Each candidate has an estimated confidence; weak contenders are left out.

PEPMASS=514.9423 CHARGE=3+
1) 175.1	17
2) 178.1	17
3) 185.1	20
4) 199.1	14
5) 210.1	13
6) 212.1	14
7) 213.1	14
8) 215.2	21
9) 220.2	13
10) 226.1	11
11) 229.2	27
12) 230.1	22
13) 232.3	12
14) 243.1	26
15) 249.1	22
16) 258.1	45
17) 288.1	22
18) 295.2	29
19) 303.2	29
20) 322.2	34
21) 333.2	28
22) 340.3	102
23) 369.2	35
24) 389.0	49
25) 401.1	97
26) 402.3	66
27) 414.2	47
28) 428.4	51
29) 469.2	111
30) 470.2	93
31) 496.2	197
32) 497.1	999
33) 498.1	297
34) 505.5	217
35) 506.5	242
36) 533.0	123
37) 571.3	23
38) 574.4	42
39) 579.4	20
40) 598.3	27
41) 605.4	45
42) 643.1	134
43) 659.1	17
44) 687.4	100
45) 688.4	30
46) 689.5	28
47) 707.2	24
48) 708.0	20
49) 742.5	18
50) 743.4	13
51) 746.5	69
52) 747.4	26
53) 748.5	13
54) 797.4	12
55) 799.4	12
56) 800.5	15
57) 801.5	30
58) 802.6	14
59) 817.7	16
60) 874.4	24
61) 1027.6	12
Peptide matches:
#1 GETLPEE(+57.02)KVSIAGR, 15%
#2 GETLPE(+57.02)EKVSIAGR, 15%
#3 NPKFSNAFYSVLR, 5%
#4 GETLPEEK(+57.02)VSIAGR, 5%
Neutral mass: 1541.805 Da
Identified fragments (first sequence):
1) 175.1	17 = ?
2) 178.1	17 = ?
3) 185.1	20 = ?
4) 199.1	14 = ?
5) 210.1	13 = ?
6) 212.1	14 = ?
7) 213.1	14 = ?
8) 215.2	21 = y2-NH3
9) 220.2	13 = ?
10) 226.1	11 = ?
11) 229.2	27 = ?
12) 230.1	22 = ?
13) 232.3	12 = ?
14) 243.1	26 = ?
15) 249.1	22 = ?
16) 258.1	45 = ?
17) 288.1	22 = b3
18) 295.2	29 = ?
19) 303.2	29 = y3
20) 322.2	34 = ?
21) 333.2	28 = ?
22) 340.3	102 = ?
23) 369.2	35 = ?
24) 389.0	49 = ?
25) 401.1	97 = b4
26) 402.3	66 = ?
27) 414.2	47 = ?
28) 428.4	51 = ?
29) 469.2	111 = ?
30) 470.2	93 = ?
31) 496.2	197 = y13^3+
32) 497.1	999 = ?
33) 498.1	297 = ?
34) 505.5	217 = ?
35) 506.5	242 = ?
36) 533.0	123 = ?
37) 571.3	23 = ?
38) 574.4	42 = ?
39) 579.4	20 = ?
40) 598.3	27 = ?
41) 605.4	45 = ?
42) 643.1	134 = ?
43) 659.1	17 = ?
44) 687.4	100 = ?
45) 688.4	30 = ?
46) 689.5	28 = ?
47) 707.2	24 = ?
48) 708.0	20 = ?
49) 742.5	18 = ?
50) 743.4	13 = ?
51) 746.5	69 = ?
52) 747.4	26 = ?
53) 748.5	13 = ?
54) 797.4	12 = ?
55) 799.4	12 = ?
56) 800.5	15 = ?
57) 801.5	30 = ?
58) 802.6	14 = ?
59) 817.7	16 = ?
60) 874.4	24 = ?
61) 1027.6	12 = ?

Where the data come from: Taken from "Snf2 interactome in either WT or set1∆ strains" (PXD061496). Sample organism: Saccharomyces cerevisiae. Peptides were generated by digestion with trypsin. Measurements were performed with Orbitrap Fusion as the instrument. Fragments were measured at unit resolution, so match them within 0.5 m/z.